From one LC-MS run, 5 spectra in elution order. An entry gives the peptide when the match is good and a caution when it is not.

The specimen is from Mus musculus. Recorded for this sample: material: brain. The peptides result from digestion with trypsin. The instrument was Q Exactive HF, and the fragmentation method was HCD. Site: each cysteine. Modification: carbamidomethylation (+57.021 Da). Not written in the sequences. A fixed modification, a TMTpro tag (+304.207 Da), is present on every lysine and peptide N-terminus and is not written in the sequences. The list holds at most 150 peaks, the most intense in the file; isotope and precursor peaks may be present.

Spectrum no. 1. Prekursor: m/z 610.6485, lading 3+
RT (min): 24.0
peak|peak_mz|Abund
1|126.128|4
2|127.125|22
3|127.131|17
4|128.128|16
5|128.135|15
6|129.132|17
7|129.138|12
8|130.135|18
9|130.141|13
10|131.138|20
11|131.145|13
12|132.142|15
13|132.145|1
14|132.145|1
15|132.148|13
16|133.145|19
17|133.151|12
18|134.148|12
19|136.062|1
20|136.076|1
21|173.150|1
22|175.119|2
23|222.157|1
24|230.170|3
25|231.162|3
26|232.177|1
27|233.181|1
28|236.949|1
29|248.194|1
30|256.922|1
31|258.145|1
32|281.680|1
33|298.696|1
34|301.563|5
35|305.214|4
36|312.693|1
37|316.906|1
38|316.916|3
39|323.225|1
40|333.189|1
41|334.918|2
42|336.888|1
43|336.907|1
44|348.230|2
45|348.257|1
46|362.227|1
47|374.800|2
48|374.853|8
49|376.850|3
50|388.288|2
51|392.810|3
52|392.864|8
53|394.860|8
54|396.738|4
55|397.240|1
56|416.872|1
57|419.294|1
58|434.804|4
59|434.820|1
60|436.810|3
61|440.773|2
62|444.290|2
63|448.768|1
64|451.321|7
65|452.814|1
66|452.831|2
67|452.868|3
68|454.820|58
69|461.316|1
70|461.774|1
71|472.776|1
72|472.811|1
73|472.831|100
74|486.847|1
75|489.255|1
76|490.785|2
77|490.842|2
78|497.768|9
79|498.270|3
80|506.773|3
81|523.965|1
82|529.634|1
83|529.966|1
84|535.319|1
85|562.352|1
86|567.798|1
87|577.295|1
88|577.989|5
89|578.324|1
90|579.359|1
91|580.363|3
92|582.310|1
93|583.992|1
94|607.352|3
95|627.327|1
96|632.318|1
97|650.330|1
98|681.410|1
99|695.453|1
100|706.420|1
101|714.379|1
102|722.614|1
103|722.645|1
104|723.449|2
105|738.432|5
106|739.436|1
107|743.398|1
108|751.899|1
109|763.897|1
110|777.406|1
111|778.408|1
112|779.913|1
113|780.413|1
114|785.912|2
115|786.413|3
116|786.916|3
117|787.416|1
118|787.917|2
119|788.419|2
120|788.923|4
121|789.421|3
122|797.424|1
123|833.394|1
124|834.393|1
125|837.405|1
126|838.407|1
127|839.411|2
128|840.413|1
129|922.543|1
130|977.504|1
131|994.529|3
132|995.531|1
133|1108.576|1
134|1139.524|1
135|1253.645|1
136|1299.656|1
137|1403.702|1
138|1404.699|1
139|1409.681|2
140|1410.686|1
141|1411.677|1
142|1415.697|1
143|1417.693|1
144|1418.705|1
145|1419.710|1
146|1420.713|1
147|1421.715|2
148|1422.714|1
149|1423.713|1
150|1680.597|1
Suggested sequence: RYVS(+79.97)SDGTEK
Match probability: 85%
Other candidates: -
Share of listed intensity explained: 49% | Organism: Mus musculus
Peaks accounted for:
mz,ion
126.128,tag reporter
127.125,tag reporter
127.131,tag reporter
128.128,tag reporter
128.135,tag reporter
129.132,tag reporter
129.138,tag reporter
130.135,tag reporter
130.141,tag reporter
131.138,tag reporter
131.145,tag reporter
132.142,tag reporter
132.145,tag reporter
132.145,tag reporter
132.148,tag reporter
133.145,tag reporter
133.151,tag reporter
134.148,tag reporter
136.076,imm Y
231.162,b1^2+
281.680,y2-H2O^2+
305.214,tag ion
312.693,b2^2+
362.227,b3^2+
396.738,b4-H3PO4^2+
397.240,b4-H3PO4^2+ M+1
451.321,y1
461.316,b1
497.768,b6-H3PO4^2+
498.270,b6-H3PO4^2+ M+1
562.352,y2-H2O
577.989,p-H3PO4^3+
578.324,p-H3PO4^3+ M+1
580.363,y2
607.352,b2-NH3
681.410,y3
695.453,a3
706.420,b3-NH3
723.449,b3
738.432,y4
739.436,y4 M+1
994.529,b6-H3PO4
995.531,b6-H3PO4 M+1
1108.576,y8-H3PO4

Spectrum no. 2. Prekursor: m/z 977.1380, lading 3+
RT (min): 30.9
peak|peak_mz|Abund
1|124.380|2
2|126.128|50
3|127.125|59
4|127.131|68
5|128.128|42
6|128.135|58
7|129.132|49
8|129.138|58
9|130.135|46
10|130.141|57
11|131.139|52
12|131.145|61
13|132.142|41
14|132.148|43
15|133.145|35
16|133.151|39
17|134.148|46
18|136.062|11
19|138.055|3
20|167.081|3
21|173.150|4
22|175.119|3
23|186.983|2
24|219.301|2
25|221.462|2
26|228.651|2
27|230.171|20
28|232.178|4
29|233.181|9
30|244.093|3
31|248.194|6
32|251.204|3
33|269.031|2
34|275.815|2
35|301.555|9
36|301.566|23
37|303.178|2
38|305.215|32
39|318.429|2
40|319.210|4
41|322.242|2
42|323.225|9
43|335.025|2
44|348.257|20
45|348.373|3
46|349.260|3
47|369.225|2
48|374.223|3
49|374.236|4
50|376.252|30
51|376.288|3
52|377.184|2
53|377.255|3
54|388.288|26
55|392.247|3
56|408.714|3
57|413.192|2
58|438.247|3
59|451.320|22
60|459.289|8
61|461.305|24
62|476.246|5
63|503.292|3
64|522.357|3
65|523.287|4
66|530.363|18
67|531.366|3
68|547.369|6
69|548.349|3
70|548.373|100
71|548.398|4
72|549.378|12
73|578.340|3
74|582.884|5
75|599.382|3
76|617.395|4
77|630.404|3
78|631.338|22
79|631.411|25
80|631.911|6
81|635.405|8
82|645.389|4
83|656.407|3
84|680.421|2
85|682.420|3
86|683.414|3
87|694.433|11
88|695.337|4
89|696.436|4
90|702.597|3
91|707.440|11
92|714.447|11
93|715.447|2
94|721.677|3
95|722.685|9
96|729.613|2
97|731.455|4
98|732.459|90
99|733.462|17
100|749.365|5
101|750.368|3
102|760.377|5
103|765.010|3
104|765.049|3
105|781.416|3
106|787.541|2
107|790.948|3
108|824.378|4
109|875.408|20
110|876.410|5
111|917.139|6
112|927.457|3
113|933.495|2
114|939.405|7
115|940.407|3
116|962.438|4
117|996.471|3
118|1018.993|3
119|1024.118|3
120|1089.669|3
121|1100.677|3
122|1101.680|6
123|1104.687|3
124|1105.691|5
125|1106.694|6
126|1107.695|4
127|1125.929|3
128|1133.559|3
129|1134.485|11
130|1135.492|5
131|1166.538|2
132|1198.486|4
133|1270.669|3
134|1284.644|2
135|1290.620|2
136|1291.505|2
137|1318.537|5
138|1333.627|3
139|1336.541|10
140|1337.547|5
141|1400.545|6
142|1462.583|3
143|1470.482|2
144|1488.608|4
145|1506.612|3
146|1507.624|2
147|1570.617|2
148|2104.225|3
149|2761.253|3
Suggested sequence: AM(+15.99)GDEDSGDSDTS(+79.97)PKPSPK
Match probability: 80%
Other candidates: AM(+15.99)GDEDSGDSDT(+79.97)SPKPSPK (prob. 15%)
Organism: Mus musculus
Peaks accounted for (first sequence):
mz,ion
126.128,tag reporter
127.125,tag reporter
127.131,tag reporter
128.128,tag reporter
128.135,tag reporter
129.132,tag reporter
129.138,tag reporter
130.135,tag reporter
130.141,tag reporter
131.139,tag reporter
131.145,tag reporter
132.142,tag reporter
132.148,tag reporter
133.145,tag reporter
133.151,tag reporter
134.148,tag reporter
305.215,tag ion
348.257,a1
349.260,a1 M+1
376.252,b1
377.255,b1 M+1
451.320,y1
459.289,b2-CH4SO
523.287,b2
530.363,y2-H2O
531.366,y2-H2O M+1
548.373,y2
549.378,y2 M+1
582.884,y5^2+
617.395,y3-H2O
631.338,b4-CH4SO
631.411,y6^2+
631.911,y6^2+ M+1
635.405,y3
695.337,b4
714.447,y4-H2O
715.447,y4-H2O M+1
732.459,y4
733.462,y4 M+1
760.377,b5-CH4SO
824.378,b5
875.408,b6-CH4SO
876.410,b6-CH4SO M+1
939.405,b6
940.407,b6 M+1
962.438,b7-CH4SO
1134.485,b9-CH4SO
1135.492,b9-CH4SO M+1
1166.538,y16-H2O^2+
1198.486,b9
1336.541,b11-CH4SO
1337.547,b11-CH4SO M+1
1400.545,b11
1570.617,b13-H3PO4

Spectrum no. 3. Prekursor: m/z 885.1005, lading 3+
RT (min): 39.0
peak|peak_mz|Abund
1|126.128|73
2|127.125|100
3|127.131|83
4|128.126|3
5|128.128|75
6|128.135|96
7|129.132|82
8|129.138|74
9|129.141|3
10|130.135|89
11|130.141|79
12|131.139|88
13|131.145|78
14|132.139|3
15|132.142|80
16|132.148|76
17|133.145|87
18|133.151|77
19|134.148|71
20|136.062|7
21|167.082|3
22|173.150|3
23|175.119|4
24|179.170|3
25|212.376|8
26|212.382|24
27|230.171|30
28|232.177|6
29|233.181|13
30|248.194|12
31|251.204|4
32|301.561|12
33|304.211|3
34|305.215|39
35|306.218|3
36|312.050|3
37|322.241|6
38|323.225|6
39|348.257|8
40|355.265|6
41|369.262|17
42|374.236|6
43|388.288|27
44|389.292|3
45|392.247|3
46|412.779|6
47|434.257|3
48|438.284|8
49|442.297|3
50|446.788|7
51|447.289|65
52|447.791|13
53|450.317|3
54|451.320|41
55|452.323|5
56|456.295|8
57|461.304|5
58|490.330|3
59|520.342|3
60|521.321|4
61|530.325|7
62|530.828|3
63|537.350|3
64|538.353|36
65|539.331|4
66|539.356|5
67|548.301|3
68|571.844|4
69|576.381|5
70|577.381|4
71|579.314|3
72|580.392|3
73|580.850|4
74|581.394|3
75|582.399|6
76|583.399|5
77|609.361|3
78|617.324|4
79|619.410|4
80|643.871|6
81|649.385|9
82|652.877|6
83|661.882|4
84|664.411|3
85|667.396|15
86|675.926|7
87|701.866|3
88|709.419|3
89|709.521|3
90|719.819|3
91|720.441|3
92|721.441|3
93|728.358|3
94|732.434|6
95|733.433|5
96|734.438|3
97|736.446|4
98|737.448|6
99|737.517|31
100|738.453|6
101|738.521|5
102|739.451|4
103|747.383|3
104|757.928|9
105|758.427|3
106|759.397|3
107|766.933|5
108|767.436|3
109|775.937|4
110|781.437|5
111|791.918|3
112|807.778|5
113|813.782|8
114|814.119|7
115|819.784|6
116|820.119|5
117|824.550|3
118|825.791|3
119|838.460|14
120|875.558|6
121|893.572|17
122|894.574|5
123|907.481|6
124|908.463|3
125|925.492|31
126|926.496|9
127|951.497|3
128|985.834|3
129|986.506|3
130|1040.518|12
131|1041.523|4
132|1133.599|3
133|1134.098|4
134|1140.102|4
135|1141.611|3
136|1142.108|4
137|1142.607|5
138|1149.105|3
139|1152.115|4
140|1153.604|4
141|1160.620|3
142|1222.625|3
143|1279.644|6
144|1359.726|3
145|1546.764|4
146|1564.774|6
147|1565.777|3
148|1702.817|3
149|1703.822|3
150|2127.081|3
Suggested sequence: KSS(+79.97)PSTGS(+79.97)LDSGNESK
Match probability: 75%
Other candidates: KSS(+79.97)PS(+79.97)TGSLDSGNESK (prob. 15%); KSS(+79.97)PST(+79.97)GSLDSGNESK (prob. 5%)
Organism: Mus musculus
Peaks accounted for (first sequence):
mz,ion
126.128,tag reporter
127.125,tag reporter
127.131,tag reporter
128.126,tag reporter
128.128,tag reporter
128.135,tag reporter
129.132,tag reporter
129.138,tag reporter
129.141,tag reporter
130.135,tag reporter
130.141,tag reporter
131.139,tag reporter
131.145,tag reporter
132.139,tag reporter
132.142,tag reporter
132.148,tag reporter
133.145,tag reporter
133.151,tag reporter
134.148,tag reporter
305.215,tag ion
306.218,tag ion M+1
369.262,b1^2+
412.779,b2^2+
447.289,b3-H3PO4^2+
447.791,b3-H3PO4^2+ M+1
451.320,y1
452.323,y1 M+1
520.342,y2-H2O
521.321,y2-NH3
538.353,y2
539.331,b5-H3PO4^2+
539.356,y2 M+1
579.314,b5-H2O^2+
649.385,y3-H2O
667.396,y3
701.866,b8-H3PO4^2+
709.521,a1
737.517,b1
738.521,b1 M+1
781.437,y4
824.550,b2
838.460,y5
893.572,b3-H3PO4
894.574,b3-H3PO4 M+1
907.481,y6-H2O
908.463,y6-NH3
925.492,y6
926.496,y6 M+1
1040.518,y7
1041.523,y7 M+1
1153.604,y8
1222.625,y9-H3PO4
1279.644,y10-H3PO4
1564.774,y13-H3PO4
1565.777,y13-H3PO4 M+1

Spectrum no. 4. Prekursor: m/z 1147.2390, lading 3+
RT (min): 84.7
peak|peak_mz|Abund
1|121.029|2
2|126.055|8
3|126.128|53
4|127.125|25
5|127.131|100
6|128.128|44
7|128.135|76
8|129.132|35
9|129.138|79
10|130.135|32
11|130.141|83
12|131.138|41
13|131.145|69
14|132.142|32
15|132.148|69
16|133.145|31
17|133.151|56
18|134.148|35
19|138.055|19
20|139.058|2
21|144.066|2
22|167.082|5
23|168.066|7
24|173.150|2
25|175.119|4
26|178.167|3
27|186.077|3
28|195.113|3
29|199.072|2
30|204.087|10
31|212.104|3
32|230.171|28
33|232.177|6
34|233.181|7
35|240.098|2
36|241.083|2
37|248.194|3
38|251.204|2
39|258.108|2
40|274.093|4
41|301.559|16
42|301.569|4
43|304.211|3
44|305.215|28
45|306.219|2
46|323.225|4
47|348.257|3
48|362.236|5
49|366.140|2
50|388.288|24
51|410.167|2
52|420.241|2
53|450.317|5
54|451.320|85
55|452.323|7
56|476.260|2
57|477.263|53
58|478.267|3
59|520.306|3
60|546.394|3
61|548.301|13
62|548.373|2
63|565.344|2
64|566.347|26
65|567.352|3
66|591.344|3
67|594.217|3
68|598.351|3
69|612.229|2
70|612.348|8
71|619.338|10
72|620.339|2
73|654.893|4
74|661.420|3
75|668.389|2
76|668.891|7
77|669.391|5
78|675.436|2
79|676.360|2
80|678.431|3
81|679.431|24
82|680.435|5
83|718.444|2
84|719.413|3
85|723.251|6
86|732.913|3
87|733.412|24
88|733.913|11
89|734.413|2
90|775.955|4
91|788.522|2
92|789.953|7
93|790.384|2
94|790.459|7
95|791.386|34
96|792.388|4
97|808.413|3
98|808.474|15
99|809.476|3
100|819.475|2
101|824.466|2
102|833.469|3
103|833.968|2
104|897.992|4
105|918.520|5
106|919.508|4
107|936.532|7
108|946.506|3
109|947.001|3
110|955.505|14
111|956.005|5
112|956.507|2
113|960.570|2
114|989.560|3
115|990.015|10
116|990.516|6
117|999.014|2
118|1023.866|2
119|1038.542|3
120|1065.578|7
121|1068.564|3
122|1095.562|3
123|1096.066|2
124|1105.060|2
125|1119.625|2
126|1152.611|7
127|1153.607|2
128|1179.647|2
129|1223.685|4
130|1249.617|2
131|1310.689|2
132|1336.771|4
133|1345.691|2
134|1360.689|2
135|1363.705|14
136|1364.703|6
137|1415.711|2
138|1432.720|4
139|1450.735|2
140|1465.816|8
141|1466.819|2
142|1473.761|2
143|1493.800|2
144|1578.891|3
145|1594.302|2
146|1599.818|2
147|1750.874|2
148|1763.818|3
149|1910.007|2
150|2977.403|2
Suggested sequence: GDAAGDKLELSEDS(+79.97)PNSEQELDK
Match probability: 99%
Other candidates: -
Share of listed intensity explained: 84%
Peaks accounted for:
mz,ion
126.128,tag reporter
127.125,tag reporter
127.131,tag reporter
128.128,tag reporter
128.135,tag reporter
129.132,tag reporter
129.138,tag reporter
130.135,tag reporter
130.141,tag reporter
131.138,tag reporter
131.145,tag reporter
132.142,tag reporter
132.148,tag reporter
133.145,tag reporter
133.151,tag reporter
134.148,tag reporter
212.104,int(PN)
240.098,int(EQ-H2O)
258.108,int(EQ)
305.215,tag ion
306.219,tag ion M+1
362.236,b1
451.320,y1
452.323,y1 M+1
477.263,b2
478.267,b2 M+1
520.306,a3
546.394,int(KL)
548.301,b3
566.347,y2
567.352,y2 M+1
591.344,a4
612.348,b7^2+
619.338,b4
620.339,b4 M+1
661.420,y3-H2O
668.891,b8^2+
669.391,b8^2+ M+1
675.436,int(KLE)
676.360,b5
679.431,y3
680.435,y3 M+1
718.444,int(GDKL)
733.412,b9^2+
733.913,b9^2+ M+1
734.413,b9^2+ M+2
788.522,int(KLEL)
789.953,b10^2+
790.459,y4-H2O
791.386,b6
792.388,b6 M+1
808.474,y4
809.476,y4 M+1
824.466,b11-H2O^2+
833.469,b11^2+
833.968,b11^2+ M+1
897.992,b12^2+
918.520,y5-H2O
919.508,y5-NH3
936.532,y5
946.506,b13-H2O^2+
947.001,b13-H2O^2+ M+1
955.505,b13^2+
956.005,b13^2+ M+1
956.507,b13^2+ M+2
990.015,b14-H3PO4^2+
990.516,b14-H3PO4^2+ M+1
1038.542,b15-H3PO4^2+
1065.578,y6
1095.562,b16-H3PO4^2+
1096.066,b16-H3PO4^2+ M+1
1152.611,y7
1153.607,y7 M+1
1223.685,b7
1249.617,y8-NH3
1336.771,b8
1345.691,y9-H2O
1363.705,y9
1364.703,y9 M+1
1432.720,y10-H3PO4
1465.816,b9
1466.819,b9 M+1
1578.891,b10
1763.818,y13-H3PO4
1910.007,b13

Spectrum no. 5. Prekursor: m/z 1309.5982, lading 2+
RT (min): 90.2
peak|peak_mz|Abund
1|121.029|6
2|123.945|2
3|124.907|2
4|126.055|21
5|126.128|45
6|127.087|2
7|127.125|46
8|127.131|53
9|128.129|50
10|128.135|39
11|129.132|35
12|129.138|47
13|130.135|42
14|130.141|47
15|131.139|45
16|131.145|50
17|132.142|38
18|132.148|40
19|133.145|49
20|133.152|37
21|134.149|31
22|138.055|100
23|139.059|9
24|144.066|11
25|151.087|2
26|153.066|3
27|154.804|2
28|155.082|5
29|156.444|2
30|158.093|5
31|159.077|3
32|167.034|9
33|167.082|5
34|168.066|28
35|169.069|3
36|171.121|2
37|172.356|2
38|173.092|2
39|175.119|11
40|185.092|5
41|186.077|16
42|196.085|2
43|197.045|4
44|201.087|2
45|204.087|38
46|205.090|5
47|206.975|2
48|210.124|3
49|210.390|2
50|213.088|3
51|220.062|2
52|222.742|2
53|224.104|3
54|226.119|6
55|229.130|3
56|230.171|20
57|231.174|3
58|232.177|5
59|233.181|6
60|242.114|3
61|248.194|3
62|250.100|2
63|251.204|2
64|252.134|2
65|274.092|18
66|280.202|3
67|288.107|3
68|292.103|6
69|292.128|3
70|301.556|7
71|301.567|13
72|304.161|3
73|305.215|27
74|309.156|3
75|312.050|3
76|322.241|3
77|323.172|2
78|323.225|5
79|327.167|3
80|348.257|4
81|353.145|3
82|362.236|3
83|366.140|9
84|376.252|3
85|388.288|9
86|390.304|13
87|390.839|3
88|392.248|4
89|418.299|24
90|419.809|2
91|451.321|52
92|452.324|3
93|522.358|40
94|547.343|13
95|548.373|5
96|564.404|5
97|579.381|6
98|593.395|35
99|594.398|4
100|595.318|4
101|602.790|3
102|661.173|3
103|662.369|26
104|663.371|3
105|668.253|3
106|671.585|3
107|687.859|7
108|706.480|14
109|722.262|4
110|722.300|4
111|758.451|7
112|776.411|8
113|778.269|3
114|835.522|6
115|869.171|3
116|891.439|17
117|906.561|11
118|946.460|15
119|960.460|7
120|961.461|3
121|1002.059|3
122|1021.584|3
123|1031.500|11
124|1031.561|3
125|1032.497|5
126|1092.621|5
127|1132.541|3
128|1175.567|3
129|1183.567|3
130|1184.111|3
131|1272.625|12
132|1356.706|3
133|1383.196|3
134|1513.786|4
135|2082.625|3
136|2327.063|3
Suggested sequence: LEDNDS(+79.97)ATS(+79.97)EADAEIAAK
Match probability: 80%
Other candidates: LEDNDSAT(+79.97)S(+79.97)EADAEIAAK (prob. 10%); LEDNDS(+79.97)AT(+79.97)SEADAEIAAK (prob. 5%)
Organism: Mus musculus
Peaks accounted for (first sequence):
mz,ion
126.128,tag reporter
127.125,tag reporter
127.131,tag reporter
128.129,tag reporter
128.135,tag reporter
129.132,tag reporter
129.138,tag reporter
130.135,tag reporter
130.141,tag reporter
131.139,tag reporter
131.145,tag reporter
132.142,tag reporter
132.148,tag reporter
133.145,tag reporter
133.152,tag reporter
134.149,tag reporter
305.215,tag ion
390.304,a1
418.299,b1
451.321,y1
452.324,y1 M+1
522.358,y2
547.343,b2
593.395,y3
594.398,y3 M+1
662.369,b3
663.371,b3 M+1
706.480,y4
776.411,b4
835.522,y5
891.439,b5
906.561,y6
960.460,b6-H3PO4
961.461,b6-H3PO4 M+1
1021.584,y7
1031.500,b7-H3PO4
1032.497,b7-H3PO4 M+1
1092.621,y8
1132.541,b8-H3PO4